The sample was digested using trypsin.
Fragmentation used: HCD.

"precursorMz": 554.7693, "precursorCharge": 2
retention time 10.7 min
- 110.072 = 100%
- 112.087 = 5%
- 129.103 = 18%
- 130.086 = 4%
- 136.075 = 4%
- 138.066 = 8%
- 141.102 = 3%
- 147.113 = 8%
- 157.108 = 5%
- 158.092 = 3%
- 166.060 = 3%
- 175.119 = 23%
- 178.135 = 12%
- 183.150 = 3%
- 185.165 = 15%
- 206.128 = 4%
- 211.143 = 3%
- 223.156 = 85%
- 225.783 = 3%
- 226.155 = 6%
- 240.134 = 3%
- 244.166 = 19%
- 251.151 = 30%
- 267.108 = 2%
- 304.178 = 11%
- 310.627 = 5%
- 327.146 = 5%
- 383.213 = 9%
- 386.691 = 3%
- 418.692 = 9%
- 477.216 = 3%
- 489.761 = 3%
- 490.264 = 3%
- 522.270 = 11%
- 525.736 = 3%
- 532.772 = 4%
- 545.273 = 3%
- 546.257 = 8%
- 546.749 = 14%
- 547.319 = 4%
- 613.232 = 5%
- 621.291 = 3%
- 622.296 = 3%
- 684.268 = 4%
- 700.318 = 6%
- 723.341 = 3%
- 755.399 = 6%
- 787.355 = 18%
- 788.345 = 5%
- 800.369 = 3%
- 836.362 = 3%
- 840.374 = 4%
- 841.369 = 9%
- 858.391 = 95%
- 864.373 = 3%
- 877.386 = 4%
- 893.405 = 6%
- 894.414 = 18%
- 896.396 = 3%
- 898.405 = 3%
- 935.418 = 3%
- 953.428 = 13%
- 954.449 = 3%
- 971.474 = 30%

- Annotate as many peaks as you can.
  - 175.119: y1
- 383.213: y3
- 700.318: y6
- 787.355: y7
- 858.391: y8
- 971.474: y9
- 251.151: b2
- 157.108: y1-18
- 158.092: y1-17
- 840.374: y8-18
- 841.369: y8-17
- 954.449: y9-17
- 304.178: b3-18
- 223.156: a2
- 546.257: p-17(2+)
- 267.108: int EH
- 110.072: immonium H
- 112.087: immonium R-17

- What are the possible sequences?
  HIASGMEHAR
Match confidence: 0.99

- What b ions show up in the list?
  b2.